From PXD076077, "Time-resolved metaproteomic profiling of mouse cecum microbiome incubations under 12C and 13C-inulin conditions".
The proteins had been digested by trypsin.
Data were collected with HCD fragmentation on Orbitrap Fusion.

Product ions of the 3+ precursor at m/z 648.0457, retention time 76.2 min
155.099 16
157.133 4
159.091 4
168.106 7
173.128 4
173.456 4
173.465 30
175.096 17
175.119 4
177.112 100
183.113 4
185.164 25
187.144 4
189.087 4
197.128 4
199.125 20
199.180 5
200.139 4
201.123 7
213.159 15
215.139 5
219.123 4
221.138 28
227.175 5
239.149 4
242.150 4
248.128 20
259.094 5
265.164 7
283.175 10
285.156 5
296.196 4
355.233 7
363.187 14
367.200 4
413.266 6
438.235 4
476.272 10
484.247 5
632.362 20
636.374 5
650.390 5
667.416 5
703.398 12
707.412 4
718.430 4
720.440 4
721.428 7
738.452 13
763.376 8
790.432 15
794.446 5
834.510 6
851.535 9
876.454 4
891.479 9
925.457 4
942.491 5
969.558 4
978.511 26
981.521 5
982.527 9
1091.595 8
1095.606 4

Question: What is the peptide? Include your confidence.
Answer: VLNGLGIAIISTSAGVITDK 0.99

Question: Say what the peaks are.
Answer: {"y3": 363.187, "y4": 476.272, "y6": 632.362, "y7": 703.398, "y8": 790.432, "y9": 891.479, "y10": 978.511, "y11": 1091.595, "b2": 213.159, "b7": 667.416, "b8": 738.452, "b9": 851.535, "b4-NH3": 367.200, "b7-NH3": 650.390, "b8-H2O": 720.440, "b8-NH3": 721.428, "b9-NH3": 834.510, "a2": 185.164, "GIA internal": 242.150, "LNG internal": 285.156, "LGIA internal": 355.233}

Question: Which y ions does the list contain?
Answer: y3, y4, y6, y7, y8, y9, y10 and y11.